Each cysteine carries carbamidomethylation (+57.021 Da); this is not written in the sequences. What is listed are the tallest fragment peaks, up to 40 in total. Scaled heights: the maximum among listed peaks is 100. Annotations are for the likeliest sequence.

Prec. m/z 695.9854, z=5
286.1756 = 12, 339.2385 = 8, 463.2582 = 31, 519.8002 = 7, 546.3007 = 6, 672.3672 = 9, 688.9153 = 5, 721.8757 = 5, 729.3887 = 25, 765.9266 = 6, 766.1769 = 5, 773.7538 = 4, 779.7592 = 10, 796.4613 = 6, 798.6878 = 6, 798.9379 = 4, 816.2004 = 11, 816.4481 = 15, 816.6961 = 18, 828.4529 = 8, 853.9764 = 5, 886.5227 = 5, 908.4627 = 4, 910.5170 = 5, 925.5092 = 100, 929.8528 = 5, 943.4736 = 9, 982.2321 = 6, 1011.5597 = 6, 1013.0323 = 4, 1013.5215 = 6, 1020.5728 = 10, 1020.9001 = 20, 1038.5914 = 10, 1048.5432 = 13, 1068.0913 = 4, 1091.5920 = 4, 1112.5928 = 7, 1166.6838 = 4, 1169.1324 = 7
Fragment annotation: y6 at 672.3672; y7 +G at 729.3887; y8 +V at 828.4529; y9 +P at 925.5092; y9^2+ at 463.2582; y10 +I at 1038.5914; y10^2+ at 519.8002; y11 +K at 1166.6838; y13^2+ +PI at 688.9153; y16^2+ +SGA at 796.4613; y17^2+ +D at 853.9764; y18^2+ +L at 910.5170; y26^3+ at 886.5227; y29^3+ +GTE at 982.2321; y30^3+ +D at 1020.5728; b3 +TIA at 286.1756; internal PIK at 339.2385; y30^3+ 13C at 1020.9001
Best match: TIAMDGTEGLVRGQKVLDSGAPIKIPVGPETLGR
Estimated confidence: high
Could also be: n/a
Formula: C151H259N43O48S; Precursor neutral mass: 3474.891 Da; Stretches of unproven order: T1-A3, G6-E8, G9-V16, S19-A21, P22-I23, P29-R34

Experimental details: Species listed for the study: Homo sapiens and Mus musculus. Protease used: trypsin. Acquisition was done on Q Exactive.